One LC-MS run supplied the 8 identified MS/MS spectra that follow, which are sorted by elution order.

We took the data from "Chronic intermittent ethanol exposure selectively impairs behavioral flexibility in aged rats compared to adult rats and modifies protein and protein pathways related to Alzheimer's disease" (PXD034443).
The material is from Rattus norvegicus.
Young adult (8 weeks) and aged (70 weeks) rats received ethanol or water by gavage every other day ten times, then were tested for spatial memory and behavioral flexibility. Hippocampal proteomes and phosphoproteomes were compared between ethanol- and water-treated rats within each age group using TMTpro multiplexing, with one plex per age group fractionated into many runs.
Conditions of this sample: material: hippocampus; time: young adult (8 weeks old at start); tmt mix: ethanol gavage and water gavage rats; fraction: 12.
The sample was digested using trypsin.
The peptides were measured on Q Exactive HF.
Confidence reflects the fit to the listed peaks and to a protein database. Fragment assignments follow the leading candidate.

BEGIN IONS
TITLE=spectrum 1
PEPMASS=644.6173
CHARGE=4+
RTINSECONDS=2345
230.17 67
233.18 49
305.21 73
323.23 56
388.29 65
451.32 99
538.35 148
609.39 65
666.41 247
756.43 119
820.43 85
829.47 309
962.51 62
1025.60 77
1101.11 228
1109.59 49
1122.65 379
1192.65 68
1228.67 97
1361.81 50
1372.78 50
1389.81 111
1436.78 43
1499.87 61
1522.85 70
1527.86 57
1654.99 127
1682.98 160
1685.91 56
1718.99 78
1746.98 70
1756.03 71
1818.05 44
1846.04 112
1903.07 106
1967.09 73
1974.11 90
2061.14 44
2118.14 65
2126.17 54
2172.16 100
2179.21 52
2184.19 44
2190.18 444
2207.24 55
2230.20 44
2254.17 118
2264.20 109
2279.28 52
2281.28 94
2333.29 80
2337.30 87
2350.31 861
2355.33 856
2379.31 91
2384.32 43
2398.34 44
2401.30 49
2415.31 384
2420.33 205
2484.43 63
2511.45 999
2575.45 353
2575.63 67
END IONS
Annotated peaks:
y1+ +K(tmtpro)	451.32
y2+ +S	538.35
y3+ +A	609.39
y4+ +G	666.41
y5+ +Y	829.47
y7+ +PV	1025.60
y8+ +P	1122.65
y11+ +NSK(tmtpro)	1756.03
b4+	820.43
b10+	1746.98
b4-CH4SO+	756.43
b7-CH4SO+	1389.81
b7-NH3+	1436.78
b10-CH4SO+	1682.98
b11-CH4SO+	1846.04
b12-CH4SO+	1903.07
b13-CH4SO+	1974.11
b14-CH4SO+	2061.14
a10+	1718.99
parent+	2575.45
cleaved tag	305.21
Suggested sequence: (tmtpro)-M(ox)RPDNSK(tmtpro)PPVYGASK(tmtpro) [95%] / (tmtpro)-MRP(ox)DNSK(tmtpro)PPVYGASK(tmtpro) [5%]
Localization is not certain.
Protein match: Fumarylacetoacetase (Fah, P25093)
Specificity: one end was not made by the enzyme

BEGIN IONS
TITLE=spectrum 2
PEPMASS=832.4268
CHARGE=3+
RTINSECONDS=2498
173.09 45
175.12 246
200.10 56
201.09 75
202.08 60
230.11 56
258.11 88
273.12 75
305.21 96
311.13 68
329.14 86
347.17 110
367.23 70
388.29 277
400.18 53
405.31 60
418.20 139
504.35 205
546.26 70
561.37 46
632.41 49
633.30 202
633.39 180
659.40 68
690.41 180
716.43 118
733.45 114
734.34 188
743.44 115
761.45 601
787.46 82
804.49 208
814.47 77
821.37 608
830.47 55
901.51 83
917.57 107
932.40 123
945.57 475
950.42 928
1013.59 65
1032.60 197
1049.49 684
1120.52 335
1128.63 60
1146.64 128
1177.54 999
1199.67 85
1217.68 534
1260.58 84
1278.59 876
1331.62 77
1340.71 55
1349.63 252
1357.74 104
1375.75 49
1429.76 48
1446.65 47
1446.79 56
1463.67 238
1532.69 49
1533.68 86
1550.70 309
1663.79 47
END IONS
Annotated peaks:
y1+ +R	175.12
y3+ +GD	347.17
y4+ +A	418.20
y5+ +Q	546.26
y6+ +S	633.30
y7+ +T	734.34
y8+ +S	821.37
y9+ +E	950.42
y10+ +V	1049.49
y11+ +A	1120.52
y12+ +G	1177.54
y13+ +T	1278.59
y14+ +A	1349.63
y15+ +N	1463.67
y16+ +S	1550.70
y17+ +L	1663.79
b2+ +K(tmtpro)A	504.35
b3+ +E	633.39
b4+ +G	690.41
b5+ +A	761.45
b7+ +AL	945.57
b8+ +S	1032.60
b9+ +N	1146.64
b10+ +A	1217.68
b12+ +TG	1375.75
b13+ +A	1446.79
y2-NH3+	273.12
y9-H2O+	932.40
y13-H2O+	1260.58
y14-H2O+	1331.62
y15-NH3+	1446.65
y16-H2O+	1532.69
y16-NH3+	1533.68
b5-H2O+	743.44
b6-H2O+	814.47
b9-H2O+	1128.63
b10-H2O+	1199.67
b12-H2O+	1357.74
b13-NH3+	1429.76
a1+	405.31
a5+	733.45
a7+	917.57
internal AT	173.09
internal QA	200.10
internal AE	201.09
internal SN	202.08
internal ATG	230.11
internal AEG	258.11
internal AEGA	329.14
cleaved tag	305.21
Suggested sequence: K(tmtpro)AEGAALSNATGAVESTSQAGDR [99%]
Protein match: Protein kinase C and casein kinase substrate in neurons protein 1 (Pacsin1, Q9Z0W5)

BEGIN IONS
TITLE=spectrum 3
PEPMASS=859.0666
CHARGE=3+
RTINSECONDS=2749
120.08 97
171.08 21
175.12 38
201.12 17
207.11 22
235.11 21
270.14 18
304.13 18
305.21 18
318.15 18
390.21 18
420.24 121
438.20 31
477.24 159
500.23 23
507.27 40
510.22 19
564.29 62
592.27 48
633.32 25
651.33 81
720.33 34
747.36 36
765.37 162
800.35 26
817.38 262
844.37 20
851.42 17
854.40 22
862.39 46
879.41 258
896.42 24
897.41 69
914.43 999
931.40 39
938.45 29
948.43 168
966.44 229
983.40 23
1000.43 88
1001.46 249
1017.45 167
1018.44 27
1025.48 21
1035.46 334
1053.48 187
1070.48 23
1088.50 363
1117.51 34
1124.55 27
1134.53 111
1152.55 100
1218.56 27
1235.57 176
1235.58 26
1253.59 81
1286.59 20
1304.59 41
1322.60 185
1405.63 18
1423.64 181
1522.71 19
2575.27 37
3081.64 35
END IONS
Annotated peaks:
y1+ +R	175.12
y3+ +SQ	390.21
y4+ +S	477.24
y5+ +D	592.27
y6+ +Q	720.33
y7+ +P	817.38
y8+ +P	914.43
y9+ +S	1001.46
y10+ +S	1088.50
y11+ +F	1235.57
y12+ +S	1322.60
y13+ +T	1423.64
y14+ +V	1522.71
b1+ +(tmtpro)-N(deam)	420.24
b2+ +S	507.27
b3+ +G	564.29
b4+ +S	651.33
b5+ +N	765.37
b6+ +N	879.41
b7+ +S	966.44
b8+ +S	1053.48
b9+ +V	1152.55
b10+ +T	1253.59
y7-NH3+	800.35
y8-H2O+	896.42
y8-NH3+	897.41
y10-H2O+	1070.48
y12-H2O+	1304.59
y13-H2O+	1405.63
b4-H2O+	633.32
b5-H2O+	747.36
b6-NH3+	862.39
b7-H2O+	948.43
b8-H2O+	1035.46
b9-H2O+	1134.53
b10-H2O+	1235.58
a6+	851.42
a7+	938.45
a8+	1025.48
a9+	1124.55
internal VT	201.12
internal SF-CO	207.11
internal SF	235.11
internal PPQD	438.20
imm F	120.08
cleaved tag	305.21
Suggested sequence: (tmtpro)-N(deam)SGSNNSSVTSFSSPPQDSSQR [99%]
Protein match: WD repeat domain 47 (Wdr47, G3V9M3)

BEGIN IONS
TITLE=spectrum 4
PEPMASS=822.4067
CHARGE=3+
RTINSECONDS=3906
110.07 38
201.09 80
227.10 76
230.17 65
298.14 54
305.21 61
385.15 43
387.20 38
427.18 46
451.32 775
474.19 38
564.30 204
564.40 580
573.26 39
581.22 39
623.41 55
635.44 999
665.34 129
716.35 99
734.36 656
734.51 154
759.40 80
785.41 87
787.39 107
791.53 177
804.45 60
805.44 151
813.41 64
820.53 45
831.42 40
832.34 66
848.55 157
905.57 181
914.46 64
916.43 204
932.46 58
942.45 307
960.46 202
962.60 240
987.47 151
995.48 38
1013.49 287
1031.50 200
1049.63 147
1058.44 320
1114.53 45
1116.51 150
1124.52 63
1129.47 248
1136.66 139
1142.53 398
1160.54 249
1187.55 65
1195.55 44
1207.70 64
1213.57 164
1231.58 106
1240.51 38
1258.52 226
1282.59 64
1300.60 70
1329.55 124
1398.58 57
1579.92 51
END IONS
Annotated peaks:
y1+ +K(tmtpro)	451.32
y2+ +L	564.40
y3+ +A	635.44
y4+ +V	734.51
y5+ +G	791.53
y6+ +G	848.55
y7+ +G	905.57
y8+ +G	962.60
y9+ +S	1049.63
y10+ +S	1136.66
y11+ +A	1207.70
b3+ +(tmtpro)-GSD	564.30
b4+ +T	665.34
b5+ +S(ph)	832.34
b7+ +PE	1058.44
b8+ +A	1129.47
b9+ +E	1258.52
b10+ +A	1329.55
y17-H2O++	942.45
b5-H3PO4+	734.36
b6-H3PO4+	831.42
b7-H3PO4+	960.46
b8-H3PO4+	1031.50
b9-H3PO4+	1160.54
b9-H2O+	1240.51
b10-H3PO4+	1231.58
b11-H2O+	1398.58
internal EA	201.09
internal PE	227.10
internal PEA	298.14
internal PEAE	427.18
cleaved tag	305.21
Suggested sequence: (tmtpro)-GSDTS(ph)PEAEASSGGGGVALK(tmtpro) [99%]
Protein match: Large neutral amino acids transporter small subunit 2 (Slc7a8, Q9WVR6)

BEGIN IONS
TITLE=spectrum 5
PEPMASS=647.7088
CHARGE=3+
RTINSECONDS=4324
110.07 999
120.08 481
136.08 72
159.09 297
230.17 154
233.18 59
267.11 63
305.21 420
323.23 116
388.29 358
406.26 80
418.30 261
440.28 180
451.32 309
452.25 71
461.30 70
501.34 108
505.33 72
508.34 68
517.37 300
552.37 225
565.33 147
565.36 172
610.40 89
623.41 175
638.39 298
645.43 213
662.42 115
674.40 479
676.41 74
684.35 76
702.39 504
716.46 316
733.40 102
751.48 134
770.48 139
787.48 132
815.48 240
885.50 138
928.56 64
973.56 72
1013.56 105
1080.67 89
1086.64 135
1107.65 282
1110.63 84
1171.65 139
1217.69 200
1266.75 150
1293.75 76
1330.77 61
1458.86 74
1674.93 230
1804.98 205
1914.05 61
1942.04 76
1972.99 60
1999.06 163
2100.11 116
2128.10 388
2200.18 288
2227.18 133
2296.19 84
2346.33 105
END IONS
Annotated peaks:
y1+ +K(tmtpro)	451.32
y2+ +T	552.37
y3+ +A	623.41
y4+ +F	770.48
y5+ +D	885.50
y6+ +Q	1013.56
b1+ +(tmtpro)-M(ox)	452.25
b2+ +L	565.33
b3+ +H	702.39
b4+ +L	815.48
b5+ +I	928.56
b7+ +QD	1171.65
b2-CH4SO+	501.34
b3-CH4SO+	638.39
b4-CH4SO+	751.48
b7-CH4SO+	1107.65
a3+	674.40
a4+	787.48
imm H	110.07
imm F	120.08
cleaved tag	305.21
Suggested sequence: (tmtpro)-M(ox)LHLIQDFATK(tmtpro) [99%]
Protein match: Isoleucine--tRNA ligase, mitochondrial (Iars2, A0A0G2K261)
Specificity: one end was not made by the enzyme

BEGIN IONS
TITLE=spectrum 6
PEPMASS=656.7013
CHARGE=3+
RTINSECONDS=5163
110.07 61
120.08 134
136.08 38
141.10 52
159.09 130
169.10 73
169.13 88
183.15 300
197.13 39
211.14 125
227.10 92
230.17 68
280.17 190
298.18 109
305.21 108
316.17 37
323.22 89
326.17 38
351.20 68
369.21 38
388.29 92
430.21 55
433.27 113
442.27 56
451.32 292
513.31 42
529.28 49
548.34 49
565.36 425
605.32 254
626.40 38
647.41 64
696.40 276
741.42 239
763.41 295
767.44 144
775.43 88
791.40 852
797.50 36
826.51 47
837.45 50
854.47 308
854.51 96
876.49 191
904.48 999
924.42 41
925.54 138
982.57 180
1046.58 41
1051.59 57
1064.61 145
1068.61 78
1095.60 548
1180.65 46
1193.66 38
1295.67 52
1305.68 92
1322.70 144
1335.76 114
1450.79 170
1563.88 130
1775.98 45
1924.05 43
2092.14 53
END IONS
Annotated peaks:
y1+ +K(tmtpro)	451.32
y2+ +N	565.36
y3+ +M	696.40
y4+ +A	767.44
y5+ +S	854.47
y7+ +PI	1064.61
b1+ +(tmtpro)-Q	433.27
b3+ +N(deam)G	605.32
b4+ +W	791.40
b5+ +L	904.48
y2-NH3+	548.34
y5-NH3+	837.45
a4+	763.41
a5+	876.49
internal LP-CO	183.15
internal LP	211.14
internal PIS-H2O	280.17
internal PIS	298.18
internal PISA	369.21
imm W	159.09
cleaved tag	305.21
Suggested sequence: (tmtpro)-QN(deam)GWLPISAMNK(tmtpro) [98%]
Protein match: NADH dehydrogenase [ubiquinone] flavoprotein 2, mitochondrial (Ndufv2, P19234)

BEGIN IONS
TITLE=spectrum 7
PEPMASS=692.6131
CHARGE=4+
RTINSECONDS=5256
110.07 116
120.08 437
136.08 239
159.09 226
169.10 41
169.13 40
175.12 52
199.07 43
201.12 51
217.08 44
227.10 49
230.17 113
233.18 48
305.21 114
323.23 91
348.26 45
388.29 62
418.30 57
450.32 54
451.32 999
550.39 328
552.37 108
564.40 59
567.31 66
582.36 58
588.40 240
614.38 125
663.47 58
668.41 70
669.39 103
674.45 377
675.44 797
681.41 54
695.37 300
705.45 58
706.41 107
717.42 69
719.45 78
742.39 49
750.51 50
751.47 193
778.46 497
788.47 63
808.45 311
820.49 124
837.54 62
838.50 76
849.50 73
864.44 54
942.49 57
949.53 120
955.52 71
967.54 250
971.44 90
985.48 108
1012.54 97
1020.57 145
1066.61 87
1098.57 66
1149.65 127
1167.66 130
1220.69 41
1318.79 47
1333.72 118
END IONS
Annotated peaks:
y1+ +K(tmtpro)	451.32
y2+ +T	552.37
y3+ +E	681.41
y4+ +P	778.46
y5+ +A	849.50
b2+ +(tmtpro)-FD	567.31
b3+ +Q	695.37
b4+ +L	808.45
b5+ +F	955.52
b6+ +G	1012.54
imm F	120.08
cleaved tag	305.21
Suggested sequence: (tmtpro)-FDQLFGSTITSC(cam)QQAPETK(tmtpro) as its M+1 isotope [99%]
Protein match: Teneurin transmembrane protein 4 (Tenm4, A0ABK0LJN5)

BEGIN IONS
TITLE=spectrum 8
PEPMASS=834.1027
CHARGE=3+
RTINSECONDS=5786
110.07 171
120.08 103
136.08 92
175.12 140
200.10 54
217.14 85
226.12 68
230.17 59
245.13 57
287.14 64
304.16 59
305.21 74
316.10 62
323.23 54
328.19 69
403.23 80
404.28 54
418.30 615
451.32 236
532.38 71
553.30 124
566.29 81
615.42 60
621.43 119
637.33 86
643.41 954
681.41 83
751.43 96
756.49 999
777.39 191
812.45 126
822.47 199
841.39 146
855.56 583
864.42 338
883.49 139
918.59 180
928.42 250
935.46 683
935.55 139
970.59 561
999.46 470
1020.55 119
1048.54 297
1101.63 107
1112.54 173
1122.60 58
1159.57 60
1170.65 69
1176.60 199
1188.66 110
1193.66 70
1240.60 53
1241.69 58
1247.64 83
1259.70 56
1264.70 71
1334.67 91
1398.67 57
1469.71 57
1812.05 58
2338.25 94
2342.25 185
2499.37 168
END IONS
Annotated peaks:
y1+ +R	175.12
y2+ +E	304.16
y3+ +V	403.23
y4+ +Y	566.29
y5+ +A	637.33
y7+ +GM(ox)	841.39
y8+ +S	928.42
y9+ +A	999.46
y10+ +I	1112.54
y11+ +Q	1240.60
y13+ +SA	1398.67
b1+ +(tmtpro)-L	418.30
b3+ +PQ	643.41
b4+ +L	756.49
b5+ +V	855.56
b6+ +D	970.59
b7+ +M	1101.63
b8+ +S	1188.66
b9+ +A	1259.70
y2-NH3+	287.14
y7-CH4SO+	777.39
y8-CH4SO+	864.42
y9-CH4SO+	935.46
y10-CH4SO+	1048.54
y11-CH4SO+	1176.60
y12-CH4SO+	1247.64
y13-CH4SO+	1334.67
b8-H2O+	1170.65
b9-H2O+	1241.69
a3+	615.42
internal AQ	200.10
internal PQ	226.12
internal LVD	328.19
internal PQLVD	553.30
imm Y	136.08
cleaved tag	305.21
Suggested sequence: (tmtpro)-LPQLVDMSAQIASGM(ox)AYVER as its M+1 isotope [99%]
Protein match: Proto-oncogene tyrosine-protein kinase Src (Src, Q9WUD9)